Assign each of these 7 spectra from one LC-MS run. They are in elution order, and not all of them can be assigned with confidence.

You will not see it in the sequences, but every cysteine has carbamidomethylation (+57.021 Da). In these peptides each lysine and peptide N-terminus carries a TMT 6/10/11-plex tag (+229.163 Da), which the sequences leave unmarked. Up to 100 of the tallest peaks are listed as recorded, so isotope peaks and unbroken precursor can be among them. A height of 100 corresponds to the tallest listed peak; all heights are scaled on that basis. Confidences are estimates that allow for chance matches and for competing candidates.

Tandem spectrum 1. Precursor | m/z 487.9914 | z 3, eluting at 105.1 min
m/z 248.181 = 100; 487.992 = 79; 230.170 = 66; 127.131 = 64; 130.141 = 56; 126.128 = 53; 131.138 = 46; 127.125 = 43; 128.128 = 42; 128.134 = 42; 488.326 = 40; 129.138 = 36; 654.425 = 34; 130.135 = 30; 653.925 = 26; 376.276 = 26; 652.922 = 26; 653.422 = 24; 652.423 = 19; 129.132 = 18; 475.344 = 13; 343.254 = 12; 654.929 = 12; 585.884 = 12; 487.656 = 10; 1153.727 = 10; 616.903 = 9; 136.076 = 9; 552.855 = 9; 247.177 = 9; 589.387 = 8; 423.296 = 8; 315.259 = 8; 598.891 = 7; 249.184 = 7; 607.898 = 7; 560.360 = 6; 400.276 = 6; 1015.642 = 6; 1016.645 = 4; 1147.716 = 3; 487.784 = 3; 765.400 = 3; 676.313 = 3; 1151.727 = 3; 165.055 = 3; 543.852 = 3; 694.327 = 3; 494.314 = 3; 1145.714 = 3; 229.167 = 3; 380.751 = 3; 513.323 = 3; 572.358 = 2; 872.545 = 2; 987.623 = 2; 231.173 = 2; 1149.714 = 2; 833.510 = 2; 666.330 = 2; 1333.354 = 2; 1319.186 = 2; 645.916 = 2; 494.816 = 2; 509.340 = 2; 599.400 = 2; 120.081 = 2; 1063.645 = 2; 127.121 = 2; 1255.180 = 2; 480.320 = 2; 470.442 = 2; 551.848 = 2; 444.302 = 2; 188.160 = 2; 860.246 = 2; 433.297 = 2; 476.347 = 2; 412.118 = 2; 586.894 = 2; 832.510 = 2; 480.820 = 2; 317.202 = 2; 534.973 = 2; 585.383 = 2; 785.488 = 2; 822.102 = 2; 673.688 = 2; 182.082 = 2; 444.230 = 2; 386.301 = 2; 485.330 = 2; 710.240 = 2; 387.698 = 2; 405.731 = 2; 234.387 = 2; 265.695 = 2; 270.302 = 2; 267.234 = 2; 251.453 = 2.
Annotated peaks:
376.28  y1 +K
475.34  y2 +V
560.36  y6++
343.25  b1 +L
444.30  b2 +T
987.62  b5 +DKA
494.31  b5++
543.85  b6++ +V
551.85  y6-NH3++
315.26  a1
487.99  precursor+++
230.17  tag ion
126.13  reporter ion
127.12  reporter ion
127.13  reporter ion
127.13  reporter ion
128.13  reporter ion
128.13  reporter ion
129.13  reporter ion
129.14  reporter ion
130.14  reporter ion
130.14  reporter ion
131.14  reporter ion
231.17  tag ion 13C
476.35  y2 13C
488.33  precursor+++ 13C
494.82  b5++ 13C
Top hit: LTDKAVK
Confidence: 0.25
Observed mass: 1460.952 Da

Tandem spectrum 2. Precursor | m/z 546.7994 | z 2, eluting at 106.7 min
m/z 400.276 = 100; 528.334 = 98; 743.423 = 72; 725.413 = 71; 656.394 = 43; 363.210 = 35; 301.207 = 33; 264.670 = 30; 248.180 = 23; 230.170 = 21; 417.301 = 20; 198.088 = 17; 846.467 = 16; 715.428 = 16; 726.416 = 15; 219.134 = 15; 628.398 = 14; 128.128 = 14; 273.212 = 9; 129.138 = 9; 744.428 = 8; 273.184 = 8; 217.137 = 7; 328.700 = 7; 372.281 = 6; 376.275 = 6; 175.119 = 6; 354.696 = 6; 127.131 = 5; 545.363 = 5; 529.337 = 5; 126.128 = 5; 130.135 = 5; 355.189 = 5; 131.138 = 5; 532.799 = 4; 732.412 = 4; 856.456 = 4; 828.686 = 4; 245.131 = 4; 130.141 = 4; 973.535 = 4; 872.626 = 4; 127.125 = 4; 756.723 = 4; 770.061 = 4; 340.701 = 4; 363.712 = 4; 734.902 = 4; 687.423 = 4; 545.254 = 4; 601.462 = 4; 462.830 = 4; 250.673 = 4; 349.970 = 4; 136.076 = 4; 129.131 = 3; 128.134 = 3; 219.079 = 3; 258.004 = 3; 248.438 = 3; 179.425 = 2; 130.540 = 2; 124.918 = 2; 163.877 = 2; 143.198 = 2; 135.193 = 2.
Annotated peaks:
219.13  y2 +LS
301.21  b1 +A
400.28  b2 +V
528.33  b3 +Q
656.39  b4 +Q
743.42  b5 +S
725.41  b5-H2O
856.46  b6-H2O
273.21  a1
372.28  a2
628.40  a4
715.43  a5
217.14  int ML-CO
219.08  int SM
245.13  int ML
230.17  tag ion
126.13  reporter ion
127.13  reporter ion
127.13  reporter ion
128.13  reporter ion
128.13  reporter ion
129.13  reporter ion
129.14  reporter ion
130.14  reporter ion
130.14  reporter ion
131.14  reporter ion
529.34  b3 13C
726.42  b5-H2O 13C
744.43  b5 13C
Top hit: AVQQSMLS
Confidence: 0.80
Observed mass: 1091.584 Da

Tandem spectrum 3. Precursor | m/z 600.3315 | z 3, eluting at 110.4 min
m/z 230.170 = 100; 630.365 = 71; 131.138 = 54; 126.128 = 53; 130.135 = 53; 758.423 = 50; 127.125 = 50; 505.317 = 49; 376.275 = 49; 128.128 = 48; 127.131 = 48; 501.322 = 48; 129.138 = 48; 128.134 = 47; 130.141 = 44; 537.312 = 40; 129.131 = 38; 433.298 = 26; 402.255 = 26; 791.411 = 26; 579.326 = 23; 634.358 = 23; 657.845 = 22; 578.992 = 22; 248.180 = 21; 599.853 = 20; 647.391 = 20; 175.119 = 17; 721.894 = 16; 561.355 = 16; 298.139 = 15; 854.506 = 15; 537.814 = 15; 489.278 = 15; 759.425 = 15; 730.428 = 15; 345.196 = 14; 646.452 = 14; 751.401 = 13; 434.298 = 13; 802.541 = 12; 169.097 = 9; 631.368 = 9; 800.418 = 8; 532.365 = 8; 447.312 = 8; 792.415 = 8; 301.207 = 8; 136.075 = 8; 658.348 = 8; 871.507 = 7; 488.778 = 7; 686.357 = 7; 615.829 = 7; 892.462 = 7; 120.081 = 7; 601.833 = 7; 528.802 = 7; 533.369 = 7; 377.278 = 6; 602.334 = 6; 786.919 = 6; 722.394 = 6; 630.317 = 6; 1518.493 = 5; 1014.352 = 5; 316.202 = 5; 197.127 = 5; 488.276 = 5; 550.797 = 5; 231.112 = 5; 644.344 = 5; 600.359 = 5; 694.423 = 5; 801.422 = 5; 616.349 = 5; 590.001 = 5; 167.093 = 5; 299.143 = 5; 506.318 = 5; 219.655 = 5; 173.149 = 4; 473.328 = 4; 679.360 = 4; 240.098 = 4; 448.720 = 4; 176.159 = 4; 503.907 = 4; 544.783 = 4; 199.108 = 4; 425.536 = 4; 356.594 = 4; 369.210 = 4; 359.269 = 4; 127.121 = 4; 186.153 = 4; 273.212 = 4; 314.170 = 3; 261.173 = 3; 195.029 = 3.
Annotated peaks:
376.28  y1 +K
505.32  y2 +E
634.36  y3 +E
301.21  b1 +A
402.26  b2 +T
501.32  b3 +V
630.37  b4 +E
758.42  b5 +Q
871.51  b6 +L
616.35  y3-H2O
273.21  a1
473.33  a3
730.43  a5
578.99  precursor-CH4SO+++
120.08  imm F
230.17  tag ion
126.13  reporter ion
127.12  reporter ion
127.13  reporter ion
127.13  reporter ion
128.13  reporter ion
128.13  reporter ion
129.13  reporter ion
129.14  reporter ion
130.14  reporter ion
130.14  reporter ion
131.14  reporter ion
377.28  y1 13C
506.32  y2 13C
579.33  precursor-CH4SO+++ 13C
631.37  b4 13C
759.43  b5 13C
Top hit: ATVEQLM[Oxidation]FEEK
Confidence: 0.90
Share of listed intensity explained: 63%
Cleavages seen: 9 of 10
Source protein: Rab GTPase-binding effector protein 1 (RABEP1, Q15276)
Species: Homo sapiens
Observed mass: 1797.973 Da

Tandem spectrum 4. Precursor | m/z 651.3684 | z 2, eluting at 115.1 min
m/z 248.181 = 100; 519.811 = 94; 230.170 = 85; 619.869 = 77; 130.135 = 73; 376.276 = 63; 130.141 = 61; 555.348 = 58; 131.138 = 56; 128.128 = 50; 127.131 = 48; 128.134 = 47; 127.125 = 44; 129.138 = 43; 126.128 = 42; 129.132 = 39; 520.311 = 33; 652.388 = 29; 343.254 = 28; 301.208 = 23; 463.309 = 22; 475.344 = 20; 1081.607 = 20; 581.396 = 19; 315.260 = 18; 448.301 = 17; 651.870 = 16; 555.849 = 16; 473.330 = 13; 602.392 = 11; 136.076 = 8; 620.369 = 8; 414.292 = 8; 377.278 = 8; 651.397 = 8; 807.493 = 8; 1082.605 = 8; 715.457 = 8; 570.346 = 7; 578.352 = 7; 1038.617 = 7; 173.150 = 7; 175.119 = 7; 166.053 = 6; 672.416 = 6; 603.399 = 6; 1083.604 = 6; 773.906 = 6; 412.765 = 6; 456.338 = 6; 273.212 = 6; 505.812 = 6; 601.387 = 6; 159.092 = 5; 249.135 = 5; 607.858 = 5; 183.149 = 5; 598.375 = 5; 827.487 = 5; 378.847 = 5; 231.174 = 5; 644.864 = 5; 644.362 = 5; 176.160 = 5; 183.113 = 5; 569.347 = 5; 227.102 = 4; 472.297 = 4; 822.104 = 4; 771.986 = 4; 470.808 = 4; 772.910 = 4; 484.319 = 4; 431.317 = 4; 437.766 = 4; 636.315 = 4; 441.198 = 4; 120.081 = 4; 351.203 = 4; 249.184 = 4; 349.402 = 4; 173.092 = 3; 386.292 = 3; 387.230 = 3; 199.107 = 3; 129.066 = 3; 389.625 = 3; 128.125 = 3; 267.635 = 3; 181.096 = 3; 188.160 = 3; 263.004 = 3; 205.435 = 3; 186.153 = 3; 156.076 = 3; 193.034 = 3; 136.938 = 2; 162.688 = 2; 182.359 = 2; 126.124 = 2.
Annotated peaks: no ion series assigned
Top hit: unknown
Observed mass: 1300.722 Da

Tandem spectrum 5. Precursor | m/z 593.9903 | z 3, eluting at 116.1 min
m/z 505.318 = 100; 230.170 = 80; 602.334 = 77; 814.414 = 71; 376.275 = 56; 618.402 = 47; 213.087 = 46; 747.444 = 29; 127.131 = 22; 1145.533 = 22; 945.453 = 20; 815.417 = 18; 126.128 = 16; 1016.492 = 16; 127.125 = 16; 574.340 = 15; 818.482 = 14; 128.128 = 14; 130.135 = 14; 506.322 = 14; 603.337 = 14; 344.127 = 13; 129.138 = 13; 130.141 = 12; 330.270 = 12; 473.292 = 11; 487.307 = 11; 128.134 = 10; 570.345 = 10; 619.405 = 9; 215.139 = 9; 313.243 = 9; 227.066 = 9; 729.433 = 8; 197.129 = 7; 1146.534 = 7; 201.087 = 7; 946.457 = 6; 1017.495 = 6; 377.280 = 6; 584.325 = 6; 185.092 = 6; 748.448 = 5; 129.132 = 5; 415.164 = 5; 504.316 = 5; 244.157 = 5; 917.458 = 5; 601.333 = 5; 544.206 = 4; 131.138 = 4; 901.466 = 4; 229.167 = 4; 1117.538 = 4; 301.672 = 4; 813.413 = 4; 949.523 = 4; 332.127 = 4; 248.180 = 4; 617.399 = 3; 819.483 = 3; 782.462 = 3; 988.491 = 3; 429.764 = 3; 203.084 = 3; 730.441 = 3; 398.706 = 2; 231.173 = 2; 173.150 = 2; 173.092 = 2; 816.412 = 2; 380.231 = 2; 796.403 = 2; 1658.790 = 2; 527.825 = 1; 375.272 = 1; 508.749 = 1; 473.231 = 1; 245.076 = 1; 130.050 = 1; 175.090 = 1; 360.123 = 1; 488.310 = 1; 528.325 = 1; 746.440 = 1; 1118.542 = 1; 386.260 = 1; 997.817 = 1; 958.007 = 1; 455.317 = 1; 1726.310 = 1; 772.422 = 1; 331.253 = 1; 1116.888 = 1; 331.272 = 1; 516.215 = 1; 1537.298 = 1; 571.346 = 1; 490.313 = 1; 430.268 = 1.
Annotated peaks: no ion series assigned
Top hit: no confident match
Observed mass: 1778.949 Da

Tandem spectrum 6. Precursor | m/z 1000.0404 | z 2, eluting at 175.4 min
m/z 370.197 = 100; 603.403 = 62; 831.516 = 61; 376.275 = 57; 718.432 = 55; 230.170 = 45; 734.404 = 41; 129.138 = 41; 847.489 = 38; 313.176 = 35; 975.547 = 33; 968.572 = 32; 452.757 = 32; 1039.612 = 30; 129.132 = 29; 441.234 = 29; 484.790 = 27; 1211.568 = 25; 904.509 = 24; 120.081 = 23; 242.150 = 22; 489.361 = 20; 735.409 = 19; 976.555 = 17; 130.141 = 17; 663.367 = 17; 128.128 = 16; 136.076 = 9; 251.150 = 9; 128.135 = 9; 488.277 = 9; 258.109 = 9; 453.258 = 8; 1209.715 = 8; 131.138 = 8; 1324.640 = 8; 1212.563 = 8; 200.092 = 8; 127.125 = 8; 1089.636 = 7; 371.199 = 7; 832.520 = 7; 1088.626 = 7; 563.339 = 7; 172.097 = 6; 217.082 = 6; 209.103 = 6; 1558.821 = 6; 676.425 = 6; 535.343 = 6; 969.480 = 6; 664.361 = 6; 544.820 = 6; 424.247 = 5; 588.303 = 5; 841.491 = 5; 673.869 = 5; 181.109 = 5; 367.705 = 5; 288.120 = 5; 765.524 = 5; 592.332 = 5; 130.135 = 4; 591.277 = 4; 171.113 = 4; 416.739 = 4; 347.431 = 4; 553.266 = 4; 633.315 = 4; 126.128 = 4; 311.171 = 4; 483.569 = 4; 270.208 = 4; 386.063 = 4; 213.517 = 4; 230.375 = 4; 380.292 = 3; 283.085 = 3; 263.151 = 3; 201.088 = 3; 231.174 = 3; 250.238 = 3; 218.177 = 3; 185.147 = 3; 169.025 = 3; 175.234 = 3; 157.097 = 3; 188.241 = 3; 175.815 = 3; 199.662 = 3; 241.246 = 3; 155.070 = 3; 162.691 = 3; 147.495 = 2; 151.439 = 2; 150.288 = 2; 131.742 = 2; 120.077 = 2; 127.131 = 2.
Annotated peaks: no ion series assigned
Top hit: no peptide assigned
Observed mass: 1998.066 Da

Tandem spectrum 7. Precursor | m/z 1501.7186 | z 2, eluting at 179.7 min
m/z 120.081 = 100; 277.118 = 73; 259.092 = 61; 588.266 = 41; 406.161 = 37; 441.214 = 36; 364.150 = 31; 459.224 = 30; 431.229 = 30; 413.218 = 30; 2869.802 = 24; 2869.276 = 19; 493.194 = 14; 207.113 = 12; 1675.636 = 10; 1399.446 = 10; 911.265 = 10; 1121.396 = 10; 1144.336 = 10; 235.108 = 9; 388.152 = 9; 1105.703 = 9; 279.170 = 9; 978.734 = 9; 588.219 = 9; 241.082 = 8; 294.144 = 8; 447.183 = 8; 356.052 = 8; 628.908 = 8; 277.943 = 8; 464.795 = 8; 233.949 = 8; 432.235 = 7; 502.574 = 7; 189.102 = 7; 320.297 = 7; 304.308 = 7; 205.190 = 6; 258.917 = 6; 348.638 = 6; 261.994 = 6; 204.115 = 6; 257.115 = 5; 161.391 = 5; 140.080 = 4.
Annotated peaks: no ion series assigned
Top hit: no confident match
Observed mass: 3001.423 Da

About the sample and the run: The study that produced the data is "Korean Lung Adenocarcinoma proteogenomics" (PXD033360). The sample originates from Homo sapiens. Conditions of this sample: material: lung tissue; clinical group: never-smoker lung adenocarcinoma without EGFR or ALK alteration; extract: tryptic peptides, high-pH reversed-phase fraction, global proteome; fraction: 12. The peptides result from digestion with trypsin. Instrument: Q Exactive (fragmentation by HCD).